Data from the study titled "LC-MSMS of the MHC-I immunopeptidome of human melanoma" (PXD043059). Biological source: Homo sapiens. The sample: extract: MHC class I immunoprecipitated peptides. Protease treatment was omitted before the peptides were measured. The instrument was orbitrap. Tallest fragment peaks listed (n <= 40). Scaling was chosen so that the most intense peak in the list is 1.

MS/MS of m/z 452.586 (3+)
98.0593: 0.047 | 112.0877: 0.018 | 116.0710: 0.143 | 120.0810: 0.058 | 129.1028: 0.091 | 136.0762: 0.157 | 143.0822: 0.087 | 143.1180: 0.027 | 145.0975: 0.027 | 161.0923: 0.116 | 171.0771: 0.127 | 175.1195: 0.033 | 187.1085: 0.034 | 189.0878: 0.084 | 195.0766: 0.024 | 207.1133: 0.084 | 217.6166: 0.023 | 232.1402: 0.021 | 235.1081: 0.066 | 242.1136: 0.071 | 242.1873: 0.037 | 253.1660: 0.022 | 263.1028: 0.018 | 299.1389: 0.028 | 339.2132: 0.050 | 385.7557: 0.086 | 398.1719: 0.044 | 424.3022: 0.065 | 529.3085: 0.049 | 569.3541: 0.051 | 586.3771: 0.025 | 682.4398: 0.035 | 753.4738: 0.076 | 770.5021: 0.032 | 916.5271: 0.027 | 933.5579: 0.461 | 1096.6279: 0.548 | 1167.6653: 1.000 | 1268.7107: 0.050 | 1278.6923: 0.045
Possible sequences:
- STAYYALVVRGR [0.99]
Molecular formula: C61H98N18O17
Calculated mass: 1354.7357 Da
Share of listed intensity explained: 79%
Bond coverage: 8 of 11
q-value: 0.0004
Taxon: Homo sapiens
Peak identities: 112.0877 (immonium R-NH3); 136.0762 (immonium Y); 161.0923 (a2); 171.0771 (b2-H2O); 175.1195 (y1); 189.0878 (b2); 207.1133 (internal AY-CO); 232.1402 (y2); 235.1081 (internal AY); 242.1136 (b3-H2O); 385.7557 (y7++); 398.1719 (internal AYY); 569.3541 (y5-NH3); 586.3771 (y5); 682.4398 (y6-NH3); 753.4738 (y7-NH3); 770.5021 (y7); 916.5271 (y8-NH3); 933.5579 (y8); 1096.6279 (y9); 1167.6653 (y10); 1268.7107 (y11)